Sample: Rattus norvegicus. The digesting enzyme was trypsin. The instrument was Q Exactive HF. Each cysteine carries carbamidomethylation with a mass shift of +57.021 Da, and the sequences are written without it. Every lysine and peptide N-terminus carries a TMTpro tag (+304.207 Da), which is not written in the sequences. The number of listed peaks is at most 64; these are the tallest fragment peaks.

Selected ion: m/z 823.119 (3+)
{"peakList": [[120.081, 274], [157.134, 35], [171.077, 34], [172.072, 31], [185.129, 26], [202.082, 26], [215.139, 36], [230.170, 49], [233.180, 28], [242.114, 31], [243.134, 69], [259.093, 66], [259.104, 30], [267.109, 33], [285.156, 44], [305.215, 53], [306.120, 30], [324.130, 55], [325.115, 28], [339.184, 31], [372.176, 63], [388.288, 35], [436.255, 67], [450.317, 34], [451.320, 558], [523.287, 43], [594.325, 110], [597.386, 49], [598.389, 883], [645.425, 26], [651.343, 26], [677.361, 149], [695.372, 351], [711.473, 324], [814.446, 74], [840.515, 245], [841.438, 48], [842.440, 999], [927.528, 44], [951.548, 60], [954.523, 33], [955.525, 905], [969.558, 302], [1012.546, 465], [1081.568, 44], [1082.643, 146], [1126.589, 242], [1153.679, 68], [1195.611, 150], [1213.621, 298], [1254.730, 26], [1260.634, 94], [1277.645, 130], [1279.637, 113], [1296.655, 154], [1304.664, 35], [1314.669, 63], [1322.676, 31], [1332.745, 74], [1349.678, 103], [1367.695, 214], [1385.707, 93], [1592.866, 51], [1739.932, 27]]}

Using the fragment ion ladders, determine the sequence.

The uncharged mass of the precursor at m/z 823.119 (3+) is 2466.335 Da.

Start at 19.018 (water plus a proton) and follow the y series from the C-terminus:
y1 451.320: +432.302 = K(+304.21)
y2 598.389: +147.069 = F
y3 711.473: +113.084 = L/I
y4 840.515: +129.042 = E
y5 969.558: +129.043 = a gap consistent with E
y6 1082.643: +113.085 = L/I
y7 1153.679: +71.036 = A
y8 1254.730: +101.051 = T
Difference between MH+ and the last y ion: 1212.61 = unidentified residues

From the N-terminus, the b series, with one proton (1.007) as its origin:
b1 436.255: +435.248 = M with the terminal +304.21
b2 523.287: +87.032 = S
b3 594.325: +71.038 = A
b4 695.372: +101.047 = T
b5 842.440: +147.068 = F
b6 955.525: +113.085 = L/I
b7 1012.546: +57.021 = G
b8 1126.589: +114.043 = N
b9 1213.621: +87.032 = S
b10 1314.669: +101.048 = T
b11 1385.707: +71.038 = A

That gives MSATFLGNSTAL<gap 129.043>ELFK; these steps do not settle the rest. L = Leu or Ile.

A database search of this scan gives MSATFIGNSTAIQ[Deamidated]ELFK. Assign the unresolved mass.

Q[Deamidated] weighs 129.043, for the gap of 129.043.
Whole peptide: calculated 2466.333 Da, measured 2466.335.

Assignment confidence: confident, 99%
Ion assignments: 451.320 = y1 | 598.389 = y2 | 711.473 = y3 | 840.515 = y4 | 969.558 = y5 | 1082.643 = y6 | 1153.679 = y7 | 1254.730 = y8 | 436.255 = b1 | 523.287 = b2 | 594.325 = b3 | 695.372 = b4 | 842.440 = b5 | 955.525 = b6 | 1012.546 = b7 | 1126.589 = b8 | 1213.621 = b9 | 1314.669 = b10 | 1385.707 = b11 | 951.548 = y5-H2O | 677.361 = b4-H2O | 1195.611 = b9-H2O | 1296.655 = b10-H2O | 1367.695 = b11-H2O | 814.446 = a5 | 927.528 = a6 | 157.134 = int. AI-CO | 172.072 = int. GN | 185.129 = int. AI | 202.082 = int. NS | 215.139 = int. IQ[Deamidated]-CO | 243.134 = int. IQ[Deamidated] | 259.093 = int. Q[Deamidated]E | 259.104 = int. GNS | 285.156 = int. IGN | 372.176 = int. IQ[Deamidated]E | 120.081 = imm F | 305.215 = whole tag